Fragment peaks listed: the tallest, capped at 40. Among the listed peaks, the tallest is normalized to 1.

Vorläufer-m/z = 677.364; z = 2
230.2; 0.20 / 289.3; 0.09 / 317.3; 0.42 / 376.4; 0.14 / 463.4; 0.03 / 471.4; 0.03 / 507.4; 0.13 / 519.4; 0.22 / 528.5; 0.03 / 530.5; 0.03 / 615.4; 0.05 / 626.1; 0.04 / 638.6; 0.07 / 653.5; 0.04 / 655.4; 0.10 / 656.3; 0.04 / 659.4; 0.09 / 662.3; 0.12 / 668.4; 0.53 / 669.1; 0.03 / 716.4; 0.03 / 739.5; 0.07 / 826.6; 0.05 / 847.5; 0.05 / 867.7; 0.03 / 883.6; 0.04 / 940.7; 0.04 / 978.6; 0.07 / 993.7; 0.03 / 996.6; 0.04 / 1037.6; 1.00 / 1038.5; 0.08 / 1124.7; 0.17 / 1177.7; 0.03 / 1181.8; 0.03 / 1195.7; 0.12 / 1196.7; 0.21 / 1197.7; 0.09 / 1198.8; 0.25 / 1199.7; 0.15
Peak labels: [(289.3, "a(1)"), (317.3, "b(1)"), (376.4, "y(1)"), (471.4, "b(3)"), (507.4, "y(2)"), (519.4, "y(8)(2+)"), (528.5, "b(4)"), (615.4, "b(5)"), (638.6, "y(3)"), (668.4, "precursor-H2O(2+)"), (716.4, "b(6)"), (739.5, "y(4)"), (826.6, "y(5)"), (847.5, "b(7)"), (883.6, "y(6)"), (940.7, "y(7)"), (978.6, "b(8)"), (1037.6, "y(8)"), (1038.5, "y(8) M+1")]
Sequence: [TMT6plex]-SPGGSTMMK[TMT6plex]
Confidence in the match: almost certain, 99%
Chemical formula: C51[13C]8H102N12[15N]2O17S2
Calculated mass: 1352.7198 Da
Matched intensity: 63%
Cleavages seen: 8 of 8
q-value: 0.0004
From protein: Paralemmin-1 (Palm, Q9Z0P4)
Residues: 157-165
Species: Mus musculus
Observed mass: 1352.713 Da

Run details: Derived from Mus musculus. Sample details: strain: Diversity Outbred; material: heart; mixed in run: 10 mice of ages 6, 12 and 18 months, both sexes. Proteolytic enzyme: trypsin. Tandem mass spectra were obtained on Orbitrap Fusion by means of CID fragmentation. Expect fragment mass errors of up to 0.5 m/z.